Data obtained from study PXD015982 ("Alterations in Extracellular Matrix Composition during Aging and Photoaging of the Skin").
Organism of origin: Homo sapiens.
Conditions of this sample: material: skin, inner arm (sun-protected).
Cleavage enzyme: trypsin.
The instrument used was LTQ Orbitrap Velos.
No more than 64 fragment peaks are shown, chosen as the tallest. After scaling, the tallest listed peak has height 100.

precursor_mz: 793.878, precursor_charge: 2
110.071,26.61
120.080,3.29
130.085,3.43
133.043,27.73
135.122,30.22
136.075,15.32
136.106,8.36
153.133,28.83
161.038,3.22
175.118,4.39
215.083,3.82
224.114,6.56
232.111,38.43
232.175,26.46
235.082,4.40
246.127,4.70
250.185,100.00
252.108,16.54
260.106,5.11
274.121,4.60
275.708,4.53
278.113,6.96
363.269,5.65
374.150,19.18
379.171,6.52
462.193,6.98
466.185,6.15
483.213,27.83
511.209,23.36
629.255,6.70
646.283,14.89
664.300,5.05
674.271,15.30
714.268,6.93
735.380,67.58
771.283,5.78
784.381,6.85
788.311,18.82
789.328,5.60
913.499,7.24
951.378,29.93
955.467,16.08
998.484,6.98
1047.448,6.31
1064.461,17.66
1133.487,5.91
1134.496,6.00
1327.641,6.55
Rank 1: C[Carbamidomethyl]VNHYGGYLC[Carbamidomethyl]LPK[Label:13C(6)] (99%)
PTMs: carbamidomethylation on C1, carbamidomethylation on C10 and a heavy SILAC label on K13; Theoretical neutral mass: 1585.7477 Da; Explained intensity: 71%; Backbone bonds with an ion: 10 of 12; Protein's organism: Homo sapiens
Identified fragments:
- H immonium, 110.071
- a1, 133.043
- y1-H2O, 135.122
- Y immonium, 136.075
- y1-NH3, 136.106
- y1, 153.133
- int NH-CO, 224.114
- a2, 232.111
- y2-H2O, 232.175
- int LC[Carbamidomethyl]-CO, 246.127
- y2, 250.185
- int NH, 252.108
- b2, 260.106
- int LC[Carbamidomethyl], 274.121
- int YGG, 278.113
- y3, 363.269
- b3, 374.150
- a4, 483.213
- b4, 511.209
- b5, 674.271
- b6-NH3, 714.268
- b7-NH3, 771.283
- b7, 788.311
- b8, 951.378
- b9, 1064.461